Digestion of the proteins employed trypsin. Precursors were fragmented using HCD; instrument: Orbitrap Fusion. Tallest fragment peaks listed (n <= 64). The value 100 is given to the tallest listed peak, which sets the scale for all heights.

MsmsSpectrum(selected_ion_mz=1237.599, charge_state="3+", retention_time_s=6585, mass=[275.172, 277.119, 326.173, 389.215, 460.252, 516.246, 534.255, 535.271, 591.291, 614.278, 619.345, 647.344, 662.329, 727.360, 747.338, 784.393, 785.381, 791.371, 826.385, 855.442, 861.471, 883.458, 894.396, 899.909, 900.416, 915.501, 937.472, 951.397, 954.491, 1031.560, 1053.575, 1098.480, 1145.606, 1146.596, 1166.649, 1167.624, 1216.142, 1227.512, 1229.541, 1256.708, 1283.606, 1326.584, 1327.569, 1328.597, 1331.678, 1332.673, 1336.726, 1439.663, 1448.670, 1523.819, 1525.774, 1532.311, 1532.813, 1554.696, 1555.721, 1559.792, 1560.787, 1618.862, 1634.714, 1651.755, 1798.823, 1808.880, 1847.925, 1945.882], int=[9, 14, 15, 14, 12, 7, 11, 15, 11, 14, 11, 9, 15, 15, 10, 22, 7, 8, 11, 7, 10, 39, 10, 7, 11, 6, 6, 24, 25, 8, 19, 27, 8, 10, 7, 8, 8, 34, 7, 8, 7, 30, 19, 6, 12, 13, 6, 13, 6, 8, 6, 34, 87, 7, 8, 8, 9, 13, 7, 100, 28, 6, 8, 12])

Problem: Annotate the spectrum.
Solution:
275.17 → y3
277.12 → int(EF)
326.17 → int(PDI)
389.22 → y4
460.25 → y5
591.29 → y6
614.28 → b6
662.33 → y7
727.36 → b7
784.39 → b8
791.37 → y8
826.39 → y15(2+)
883.46 → b9
899.91 → y16(2+)
900.42 → y16(2+) isotope
937.47 → b10-NH3
951.40 → y9
954.49 → b10
1053.58 → b11
1098.48 → y10
1166.65 → b12
1227.51 → y11
1326.58 → y12
1336.73 → b14
1439.66 → y13
1554.70 → y14
1634.71 → y15-NH3
1651.76 → y15
1798.82 → y16
1945.88 → y17

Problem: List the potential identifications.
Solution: DVAQEALGVAVIGIDEGQFFPDIVEFC[Carbamidomethyl]EAMANAGK
ID confidence: secure
Alternatives: n/a

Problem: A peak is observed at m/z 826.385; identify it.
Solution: At m/z 826.385 the ion is y15(2+), which denotes the last 15 residues (PDIVEFCEAMANAGK), charge 2+.

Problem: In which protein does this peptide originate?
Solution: Thymidine kinase, cytosolic (TK1, P04183), residues 83 to 117.

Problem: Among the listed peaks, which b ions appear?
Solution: b6, b7, b8, b9, b10, b11, b12 and b14.

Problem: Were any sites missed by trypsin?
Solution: None present.